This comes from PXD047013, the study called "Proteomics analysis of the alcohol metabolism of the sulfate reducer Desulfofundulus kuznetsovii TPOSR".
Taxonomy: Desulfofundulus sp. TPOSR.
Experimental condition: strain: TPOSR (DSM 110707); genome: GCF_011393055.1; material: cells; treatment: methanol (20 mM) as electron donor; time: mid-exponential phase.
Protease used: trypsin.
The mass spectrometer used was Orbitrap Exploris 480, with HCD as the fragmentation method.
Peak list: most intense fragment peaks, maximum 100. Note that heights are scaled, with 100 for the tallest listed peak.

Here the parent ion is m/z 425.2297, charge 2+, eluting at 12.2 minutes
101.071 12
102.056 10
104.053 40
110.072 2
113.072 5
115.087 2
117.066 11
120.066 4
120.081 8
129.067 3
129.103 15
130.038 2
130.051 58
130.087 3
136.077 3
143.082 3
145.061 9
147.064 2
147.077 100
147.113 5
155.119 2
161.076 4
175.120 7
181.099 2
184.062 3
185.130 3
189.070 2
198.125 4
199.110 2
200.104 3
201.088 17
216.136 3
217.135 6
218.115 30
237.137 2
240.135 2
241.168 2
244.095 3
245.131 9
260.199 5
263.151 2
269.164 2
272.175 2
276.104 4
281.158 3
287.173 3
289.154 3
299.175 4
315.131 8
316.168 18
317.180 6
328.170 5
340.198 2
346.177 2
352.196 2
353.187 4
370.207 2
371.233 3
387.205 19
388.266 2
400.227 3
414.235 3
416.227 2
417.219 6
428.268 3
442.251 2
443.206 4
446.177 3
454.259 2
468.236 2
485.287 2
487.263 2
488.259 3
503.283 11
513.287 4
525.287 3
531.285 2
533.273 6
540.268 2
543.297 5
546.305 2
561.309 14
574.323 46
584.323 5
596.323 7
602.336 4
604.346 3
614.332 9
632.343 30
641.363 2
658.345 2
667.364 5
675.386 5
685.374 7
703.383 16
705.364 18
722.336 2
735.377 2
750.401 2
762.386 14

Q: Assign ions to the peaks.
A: immonium Q 101.07, internal-AA-CO 115.09, immonium F 120.08, y1-H2O 129.07, y1-NH3 130.05, internal-AA 143.08, y1 147.08, b2-H2O 198.13, b2-NH3 199.11, y2-H2O 200.10, y2-NH3 201.09, b2 216.14, internal-PF-CO 217.14, y2 218.12, internal-PF 245.13, b5^2+ 281.16, y3 289.15, b3-H2O 299.18, internal-PFA 316.17, b3 317.18, internal-TPF-H2O 328.17, internal-TPF 346.18, b7^2+ 352.20, internal-PFAA 387.21, b4 414.24, precursor-H2O^2+ 416.23, internal-TPFA 417.22, y5 533.27, b5-H2O 543.30, b5 561.31, a6 604.35, b6-H2O 614.33, b6 632.34, a7 675.39, b7-H2O 685.37, b7 703.38

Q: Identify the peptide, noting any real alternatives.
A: KSTPFAAQ
How sure: 0.99

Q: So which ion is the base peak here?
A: The identity of the m/z 147.077 peak is y1: the last residue (Q), charge 1+.

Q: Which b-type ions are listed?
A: b2, b3, b4, b5, b6 and b7.